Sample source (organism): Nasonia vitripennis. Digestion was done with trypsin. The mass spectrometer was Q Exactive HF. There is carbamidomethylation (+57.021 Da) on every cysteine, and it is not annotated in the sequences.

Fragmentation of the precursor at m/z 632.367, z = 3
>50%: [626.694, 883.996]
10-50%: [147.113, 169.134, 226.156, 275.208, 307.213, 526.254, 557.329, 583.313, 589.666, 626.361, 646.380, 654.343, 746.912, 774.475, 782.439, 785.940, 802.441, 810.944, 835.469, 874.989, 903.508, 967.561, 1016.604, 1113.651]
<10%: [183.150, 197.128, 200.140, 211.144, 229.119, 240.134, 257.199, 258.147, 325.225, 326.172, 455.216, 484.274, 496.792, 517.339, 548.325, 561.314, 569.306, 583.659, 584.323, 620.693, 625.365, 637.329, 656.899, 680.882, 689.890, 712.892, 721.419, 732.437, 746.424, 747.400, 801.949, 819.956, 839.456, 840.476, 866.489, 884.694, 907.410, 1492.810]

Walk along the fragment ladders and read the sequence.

Precursor m/z 632.367 at 3+ works out to 1894.079 Da neutral mass.

Starting from water plus a proton (19.018), the y series reads from the C-terminus:
y1 147.113: +128.095 = K
y2 275.208: +128.095 = K
y4 517.339: +242.131 = a gap that could be E + L/I, or K + N
y5 646.380: +129.041 = E
y6 774.475: +128.095 = K
y7 903.508: +129.033 = E
y8 1016.604: +113.096 = L/I
y9 1113.651: +97.047 = P
Last y ion to whole peptide (MH+): 781.44 = a gap (residues unknown)

b series, read from the N-terminus, starting from a proton (1.007):
b2 226.156: +225.149 = a gap that could be K + P
b3 325.225: +99.069 = V
b5 583.313: +258.088 = possibly E + E
b6 654.343: +71.030 = A
b7 782.439: +128.096 = K

Sequence with mass gaps: [225.149]V[258.088]AKPLEKE[242.131]KK. L = Leu or Ile.

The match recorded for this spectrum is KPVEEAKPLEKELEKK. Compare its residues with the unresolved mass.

225.149 = KP (calculated 225.148)
258.088 = EE (calculated 258.085)
242.131 = LE (calculated 242.127)
Peptide mass: 1894.078 Da (calculated).

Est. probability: 99%
Fragment assignments:
y1 147.113
PV-CO internal 169.134
PL-CO internal 183.150
PV internal 197.128
AK internal 200.140
PL internal 211.144
b2 226.156
VE internal 229.119
EK-H2O internal 240.134
y2-H2O 257.199
EK internal 258.147
y2 275.208
b3-H2O 307.213
b3 325.225
PVE internal 326.172
PVEE internal 455.216
b9^2+ 496.792
y4 517.339
PVEEA internal 526.254
y9-H2O^2+ 548.325
y9^2+ 557.329
b10^2+ 561.314
b5 583.313
y15^3+ 589.666
b11^2+ 625.365
precursor-H2O^3+ 626.361
precursor-NH3^3+ 626.694
b6-NH3 637.329
y5 646.380
b6 654.343
y11^2+ 656.899
b12-H2O^2+ 680.882
b12^2+ 689.890
y12-NH3^2+ 712.892
y12^2+ 721.419
b13^2+ 746.424
y6 774.475
b7 782.439
y13^2+ 785.940
b14-H2O^2+ 801.949
b14-NH3^2+ 802.441
b14^2+ 810.944
y14^2+ 835.469
b15-NH3^2+ 866.489
b15^2+ 874.989
y15^2+ 883.996
y7 903.508
y8 1016.604
y9 1113.651